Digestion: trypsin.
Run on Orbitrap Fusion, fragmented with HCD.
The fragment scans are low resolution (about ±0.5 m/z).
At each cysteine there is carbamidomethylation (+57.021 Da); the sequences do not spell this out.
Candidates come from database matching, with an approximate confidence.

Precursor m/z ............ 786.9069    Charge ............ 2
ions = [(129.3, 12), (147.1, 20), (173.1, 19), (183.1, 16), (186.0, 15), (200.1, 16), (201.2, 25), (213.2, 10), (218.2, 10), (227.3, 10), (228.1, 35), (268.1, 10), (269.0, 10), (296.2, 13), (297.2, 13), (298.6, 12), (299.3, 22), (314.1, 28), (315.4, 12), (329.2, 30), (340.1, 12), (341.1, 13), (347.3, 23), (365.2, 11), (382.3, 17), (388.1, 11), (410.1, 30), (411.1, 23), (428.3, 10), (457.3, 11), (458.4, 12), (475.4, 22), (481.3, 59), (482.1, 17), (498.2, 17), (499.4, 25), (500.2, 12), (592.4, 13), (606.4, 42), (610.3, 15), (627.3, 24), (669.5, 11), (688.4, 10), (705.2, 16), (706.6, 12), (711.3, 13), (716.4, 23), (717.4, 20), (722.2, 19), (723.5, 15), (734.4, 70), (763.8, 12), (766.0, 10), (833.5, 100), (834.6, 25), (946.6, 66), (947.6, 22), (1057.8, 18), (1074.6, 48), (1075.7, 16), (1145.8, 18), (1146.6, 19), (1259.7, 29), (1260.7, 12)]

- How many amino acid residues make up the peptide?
  It contains 14 residues.

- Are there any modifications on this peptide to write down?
  No modifications to list.

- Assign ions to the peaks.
  y1 147.1 | y2 218.2 | y3 347.3 | y4 475.4 | y5 606.4 | y6 734.4 | y7 833.5 | y8 946.6 | y9 1074.6 | y10 1145.8 | y11 1259.7 | b2 201.2 | b4 428.3 | b5 499.4 | b6 627.3 | y1-H2O 129.3 | y3-H2O 329.2 | y4-H2O 457.3 | y6-H2O 716.4 | b2-H2O 183.1 | b3-H2O 296.2 | b5-H2O 481.3 | b6-NH3 610.3 | b7-NH3 723.5 | a2 173.1 | b5-H2O isotope 482.1 | y7 isotope 834.6 | y8 isotope 947.6 | y9 isotope 1075.7 | y11 isotope 1260.7

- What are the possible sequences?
  EALNAQIVQMQEAK
Probability correct: 0.99

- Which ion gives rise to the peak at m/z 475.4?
  At m/z 475.4: y4, corresponding to the last 4 residues (QEAK), charge 1+.

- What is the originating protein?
  ATP synthase epsilon chain (atpC, A0A1S1P610), residues 115 to 128.

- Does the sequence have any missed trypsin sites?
  No, none.

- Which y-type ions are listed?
  y1, y2, y3, y4, y5, y6, y7, y8, y9, y10 and y11.